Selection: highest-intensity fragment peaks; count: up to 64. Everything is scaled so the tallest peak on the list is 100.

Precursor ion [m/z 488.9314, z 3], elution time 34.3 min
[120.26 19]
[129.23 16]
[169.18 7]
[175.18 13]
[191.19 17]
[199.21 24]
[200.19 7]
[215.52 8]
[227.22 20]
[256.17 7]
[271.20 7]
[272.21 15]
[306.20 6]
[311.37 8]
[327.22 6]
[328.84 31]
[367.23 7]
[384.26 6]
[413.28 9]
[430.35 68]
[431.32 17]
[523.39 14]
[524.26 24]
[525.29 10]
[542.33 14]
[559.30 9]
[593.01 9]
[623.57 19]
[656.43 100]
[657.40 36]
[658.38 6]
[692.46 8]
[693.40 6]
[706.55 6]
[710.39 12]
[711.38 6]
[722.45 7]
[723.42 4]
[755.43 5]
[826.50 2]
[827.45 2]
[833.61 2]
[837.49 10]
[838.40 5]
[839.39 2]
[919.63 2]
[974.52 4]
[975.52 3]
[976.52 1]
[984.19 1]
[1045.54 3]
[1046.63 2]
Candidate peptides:
- QAALASPAVPEPSAR (confidence 0.99)
Mods: none
Monoisotopic mass: 1463.7732 Da
Bonds covered: 10 of 14
Neutral mass: 1463.772 Da
Peak assignments: y1 (175.18); b2 (200.19); b3 (271.20); b7-H2O++ (311.37); y6++ (328.84); b4-NH3 (367.23); b4 (384.26); y4-NH3 (413.28); y4 (430.35); y4 M+1 (431.32); b6-H2O (524.26); b6 (542.33); y5 (559.30); y6 (656.43); y6 M+1 (657.40); b8-H2O (692.46); b8 (710.39); b8 M+1 (711.38); y7 (755.43); y8 (826.50)

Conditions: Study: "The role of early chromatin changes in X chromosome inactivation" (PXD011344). The sample analysed here came from Mus musculus. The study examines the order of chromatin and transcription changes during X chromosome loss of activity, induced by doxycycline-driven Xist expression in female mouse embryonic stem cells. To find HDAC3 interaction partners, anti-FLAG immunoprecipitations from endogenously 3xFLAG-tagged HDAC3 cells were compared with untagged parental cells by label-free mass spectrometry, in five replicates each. Sample details: strain: TX1072 female embryonic stem cell line or derived clone; material: embryonic stem cell nuclear extract; extract: anti-FLAG immunoprecipitation, on-bead digest. Peptides were produced with trypsin as the protease. Acquired on Orbitrap Fusion with HCD. Low-resolution MS/MS; allow 0.5 m/z on fragment masses.